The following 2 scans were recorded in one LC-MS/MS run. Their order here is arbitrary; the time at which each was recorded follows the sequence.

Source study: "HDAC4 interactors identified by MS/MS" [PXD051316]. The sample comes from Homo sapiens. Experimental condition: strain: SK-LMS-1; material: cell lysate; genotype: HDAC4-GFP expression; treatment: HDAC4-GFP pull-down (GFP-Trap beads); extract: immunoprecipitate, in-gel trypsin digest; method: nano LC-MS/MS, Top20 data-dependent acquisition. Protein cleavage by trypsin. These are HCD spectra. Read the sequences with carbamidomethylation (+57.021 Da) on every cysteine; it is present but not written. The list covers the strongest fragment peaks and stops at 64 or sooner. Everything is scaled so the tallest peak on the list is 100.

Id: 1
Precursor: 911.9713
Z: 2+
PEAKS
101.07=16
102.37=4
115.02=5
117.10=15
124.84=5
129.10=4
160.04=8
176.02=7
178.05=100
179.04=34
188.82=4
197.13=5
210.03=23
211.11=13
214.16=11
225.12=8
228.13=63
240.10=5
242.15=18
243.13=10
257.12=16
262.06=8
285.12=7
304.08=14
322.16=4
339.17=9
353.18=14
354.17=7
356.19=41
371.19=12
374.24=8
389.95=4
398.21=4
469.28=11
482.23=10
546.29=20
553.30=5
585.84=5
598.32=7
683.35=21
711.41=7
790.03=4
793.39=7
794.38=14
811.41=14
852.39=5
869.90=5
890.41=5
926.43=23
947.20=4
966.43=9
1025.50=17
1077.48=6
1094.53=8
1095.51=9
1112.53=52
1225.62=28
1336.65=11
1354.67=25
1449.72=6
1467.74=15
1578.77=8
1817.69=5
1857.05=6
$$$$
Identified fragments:
* 374.24 = y3 +NLK
* 546.29 = y5 +GD
* 683.35 = y6 +H
* 811.41 = y7 +Q
* 926.43 = y8 +D
* 1025.50 = y9 +V
* 1112.53 = y10 +S
* 1225.62 = y11 +I
* 1354.67 = y12 +Q[+0.9840]
* 1467.74 = y13 +L
* 228.13 = b2 +VQ
* 356.19 = b3 +Q
* 469.28 = b4 +L
* 598.32 = b5 +Q[+0.9840]
* 711.41 = b6 +I
* 129.10 = y1-H2O
* 793.39 = y7-H2O
* 794.38 = y7-NH3
* 1094.53 = y10-H2O
* 1095.51 = y10-NH3
* 1336.65 = y12-H2O
* 1578.77 = y14-NH3
* 211.11 = b2-NH3
* 339.17 = b3-NH3
* 214.16 = int(QL-CO)
* 242.15 = int(QL)
* 243.13 = int(LQ[+0.9840])
* 257.12 = int(QQ)
* 371.19 = int(QLQ[+0.9840])
* 101.07 = imm(Q)
Proposed sequence: VQQLQ[+0.9840]ISVDQHGDNLK (99%)
RT: 34.0 min

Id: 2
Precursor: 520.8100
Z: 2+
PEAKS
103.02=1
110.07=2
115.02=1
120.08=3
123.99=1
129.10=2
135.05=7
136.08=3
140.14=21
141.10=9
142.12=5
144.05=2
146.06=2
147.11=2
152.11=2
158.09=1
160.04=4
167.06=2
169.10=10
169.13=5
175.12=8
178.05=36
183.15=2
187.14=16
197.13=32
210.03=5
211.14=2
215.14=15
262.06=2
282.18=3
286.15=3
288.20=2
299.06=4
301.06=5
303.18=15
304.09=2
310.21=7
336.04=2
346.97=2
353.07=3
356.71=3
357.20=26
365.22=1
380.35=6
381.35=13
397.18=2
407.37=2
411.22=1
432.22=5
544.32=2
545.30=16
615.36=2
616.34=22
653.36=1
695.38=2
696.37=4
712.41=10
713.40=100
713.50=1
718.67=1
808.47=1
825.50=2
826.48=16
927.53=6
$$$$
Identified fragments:
* 175.12 = y1 +R
* 303.18 = y2 +Q
* 432.22 = y3 +Q[+0.9840]
* 545.30 = y4 +L
* 616.34 = y5 +A
* 713.40 = y6 +P
* 357.20 = y6++
* 826.48 = y7 +L
* 927.53 = y8 +T
* 215.14 = b2 +LT
* 158.09 = y1-NH3
* 286.15 = y2-NH3
* 696.37 = y6-NH3
* 197.13 = b2-H2O
* 310.21 = b3-H2O
* 187.14 = a2
* 141.10 = int(PA-CO)
* 169.10 = int(PA)
* 183.15 = int(LP-CO)
* 211.14 = int(LP)
* 282.18 = int(LPA)
* 411.22 = int(PALQ[+0.9840])
Proposed sequence: LTLPALQ[+0.9840]QR (98%)
RT: 44.8 min